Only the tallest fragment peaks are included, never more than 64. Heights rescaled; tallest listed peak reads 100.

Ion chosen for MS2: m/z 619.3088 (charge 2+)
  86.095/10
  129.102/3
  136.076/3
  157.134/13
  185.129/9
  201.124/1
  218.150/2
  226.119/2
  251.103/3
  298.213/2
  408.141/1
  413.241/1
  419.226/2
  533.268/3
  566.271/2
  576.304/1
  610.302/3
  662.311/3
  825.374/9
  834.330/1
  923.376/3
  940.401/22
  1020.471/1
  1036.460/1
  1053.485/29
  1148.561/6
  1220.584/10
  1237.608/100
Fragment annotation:
immonium L/I: 86.095
immonium Y: 136.076
a2: 157.134
b2: 185.129
y2-NH3: 201.124
y2: 218.150
b3: 298.213
int. DYE: 408.141
b4: 413.241
y4: 419.226
y5: 533.268
b10-NH3^2: 566.271
b5: 576.304
parent-H2O^2: 610.302
y6: 662.311
y7: 825.374
y8-NH3: 923.376
y8: 940.401
b9: 1020.471
y9-NH3: 1036.460
y9: 1053.485
b10: 1148.561
parent: 1237.608
Interpretation: ALIDYENSNKA, 0.99
Mods: none
Formula: C53H84N14O20
Calculated monoisotopic mass: 1236.5986 Da
Cleavages seen: 8 of 10
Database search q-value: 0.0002
Protein match: Sorting nexin-5 (SNX5, Q9Y5X3)
Protein positions: 315-325
Taxon: Homo sapiens
Residues whose order the peaks leave open: A1-L2, S8-N9

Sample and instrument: The sample comes from Homo sapiens. Conditions of this sample: run type: fraction series; strain: SK-N-MC expressing HLA-A*02:01; material: cells; health: Ewing sarcoma; treatment: untreated; extract: HLA class I peptides (bb7.2 immunoprecipitation); fraction: 4. Digestion protocol: none (no protease). Instrument = Orbitrap Fusion.